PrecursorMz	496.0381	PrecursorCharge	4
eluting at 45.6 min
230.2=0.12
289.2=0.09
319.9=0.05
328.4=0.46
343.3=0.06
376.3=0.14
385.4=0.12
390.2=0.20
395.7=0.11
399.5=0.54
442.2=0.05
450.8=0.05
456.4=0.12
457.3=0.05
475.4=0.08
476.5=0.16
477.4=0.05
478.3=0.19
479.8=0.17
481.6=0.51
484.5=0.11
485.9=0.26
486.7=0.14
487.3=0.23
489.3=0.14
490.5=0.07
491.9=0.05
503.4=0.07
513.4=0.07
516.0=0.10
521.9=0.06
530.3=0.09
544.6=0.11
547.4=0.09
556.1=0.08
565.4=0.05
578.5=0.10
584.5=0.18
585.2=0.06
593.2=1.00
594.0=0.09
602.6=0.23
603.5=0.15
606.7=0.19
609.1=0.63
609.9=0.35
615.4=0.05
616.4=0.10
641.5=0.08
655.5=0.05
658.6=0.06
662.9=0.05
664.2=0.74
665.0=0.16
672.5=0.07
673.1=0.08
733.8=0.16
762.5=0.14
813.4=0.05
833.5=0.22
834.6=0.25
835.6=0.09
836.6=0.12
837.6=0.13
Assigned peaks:
y3 +GGR: 289.2
y6 +RPI: 655.5
y6(2+): 328.4
y10(2+): 544.6
y11(2+) +P: 593.2
b1 +[+229.1629]-L: 343.3
b2 +L: 456.4
b3 +G: 513.4
b4 +Q: 641.5
b5(2+) +R: 399.5
b7(2+) +PG: 476.5
b9(2+) +PY: 606.7
b10(2+) +D: 664.2
y9(2+) or b8-H2O(2+): 516.0
Assignment: [+229.1629]-LLGQRPGPYDRPIGGR
Probability correct: 99%
Precursor mass error: +0.6 ppm
Share of listed intensity explained: 36%
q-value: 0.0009
From protein: Heterogeneous nuclear ribonucleoprotein H3 (HNRNPH3, P31942)
Species: Homo sapiens
Order not shown by the fragments: P8-Y9, R11-I13, G14-R16

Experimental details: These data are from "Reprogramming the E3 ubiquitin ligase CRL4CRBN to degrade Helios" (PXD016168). The sample was prepared from Homo sapiens. Sample conditions: run type: fraction series; strain: Jurkat; material: cells; health: T-cell acute lymphoblastic leukemia cell line; time: 4 hours; tmt channels: vehicle (DMSO) x3, ALV1 1 µM, ALV2 1 µM; fraction: 22. The proteins were cleaved with trypsin. Recorded with CID fragmentation (instrument: Orbitrap Fusion Lumos). The fragment scans are low resolution (about ±0.5 m/z).